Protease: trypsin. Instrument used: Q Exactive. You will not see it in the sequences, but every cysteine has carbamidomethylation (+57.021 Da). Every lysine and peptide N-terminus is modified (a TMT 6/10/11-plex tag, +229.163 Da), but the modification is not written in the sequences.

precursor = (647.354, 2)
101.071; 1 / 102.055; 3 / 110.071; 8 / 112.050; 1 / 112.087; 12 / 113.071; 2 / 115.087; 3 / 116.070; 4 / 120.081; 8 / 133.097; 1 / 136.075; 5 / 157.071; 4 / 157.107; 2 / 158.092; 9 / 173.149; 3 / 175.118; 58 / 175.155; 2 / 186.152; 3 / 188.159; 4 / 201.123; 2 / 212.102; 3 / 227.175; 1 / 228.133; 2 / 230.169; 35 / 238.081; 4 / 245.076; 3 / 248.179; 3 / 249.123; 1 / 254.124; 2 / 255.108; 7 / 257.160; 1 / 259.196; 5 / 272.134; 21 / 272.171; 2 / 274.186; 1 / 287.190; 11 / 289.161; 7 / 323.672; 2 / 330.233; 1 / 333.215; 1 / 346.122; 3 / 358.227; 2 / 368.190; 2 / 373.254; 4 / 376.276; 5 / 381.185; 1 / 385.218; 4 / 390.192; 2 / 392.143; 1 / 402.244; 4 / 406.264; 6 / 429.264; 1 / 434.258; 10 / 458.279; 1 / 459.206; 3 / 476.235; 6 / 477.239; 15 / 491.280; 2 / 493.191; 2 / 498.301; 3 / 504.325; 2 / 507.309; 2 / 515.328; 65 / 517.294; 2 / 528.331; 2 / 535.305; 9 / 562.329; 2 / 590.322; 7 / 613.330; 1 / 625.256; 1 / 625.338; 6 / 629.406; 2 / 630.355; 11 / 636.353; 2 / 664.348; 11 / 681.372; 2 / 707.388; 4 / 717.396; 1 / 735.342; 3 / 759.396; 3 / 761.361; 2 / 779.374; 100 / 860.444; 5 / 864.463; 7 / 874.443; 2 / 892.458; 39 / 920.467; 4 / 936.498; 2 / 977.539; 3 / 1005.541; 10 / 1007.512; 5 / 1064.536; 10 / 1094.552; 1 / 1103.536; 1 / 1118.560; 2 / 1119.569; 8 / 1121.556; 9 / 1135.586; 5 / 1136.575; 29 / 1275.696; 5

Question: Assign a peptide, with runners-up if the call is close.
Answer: GFTEDLINR (99%)

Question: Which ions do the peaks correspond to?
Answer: Imm-E (102.055); Imm-R-NH3 (112.087); Imm-F (120.081); y1-H2O (157.107); y1-NH3 (158.092); y1 (175.118); int LI (227.175); int IN (228.133); tag ion (230.169); int ED (245.076); int FT (249.123); a1 (259.196); y2-NH3 (272.134); b1 (287.190); y2 (289.161); int TED (346.122); y3-NH3 (385.218); y3 (402.244); a2 (406.264); b2 (434.258); int TEDL (459.206); int FTED (493.191); y4-NH3 (498.301); a3 (507.309); y4 (515.328); b3-H2O (517.294); b3 (535.305); y5-NH3 (613.330); y5 (630.355); a4 (636.353); b4 (664.348); y6 (759.396); b5-H2O (761.361); b5 (779.374); y7 (860.444); a6 (864.463); b6-H2O (874.443); b6 (892.458); b7 (1005.541); y8 (1007.512)

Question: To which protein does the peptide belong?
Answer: Lipoxygenase domain-containing protein (NEMVEDRAFT_v1g202723, A7RVF3), residues 86 to 94; number of other genes with the same peptide: 2.

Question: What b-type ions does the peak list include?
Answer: b1, b2, b3, b4, b5, b6 and b7.